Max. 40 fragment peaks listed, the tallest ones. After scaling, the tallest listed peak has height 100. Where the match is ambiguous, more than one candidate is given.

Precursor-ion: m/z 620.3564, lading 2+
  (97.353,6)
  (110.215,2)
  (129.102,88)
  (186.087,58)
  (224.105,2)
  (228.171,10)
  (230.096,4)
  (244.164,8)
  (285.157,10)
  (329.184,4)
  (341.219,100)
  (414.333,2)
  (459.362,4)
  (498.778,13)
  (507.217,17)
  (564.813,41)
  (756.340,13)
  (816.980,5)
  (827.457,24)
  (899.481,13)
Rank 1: GQVKAESAKPPK 0.90
PTMs: none; Theoretical neutral mass: 1238.6983 Da; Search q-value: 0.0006; Measured neutral mass: 1238.698 Da
Marked peaks: [(129.10, "y1-H2O"), (186.09, "b2"), (228.17, "internal-VK"), (244.16, "y2"), (285.16, "b3"), (341.22, "y3"), (498.78, "b10++"), (827.46, "y8"), (899.48, "b9")]

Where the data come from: Organism: Pseudomonas putida KT2440. Digestion protease: trypsin. For these measurements the instrument was LTQ Orbitrap XL.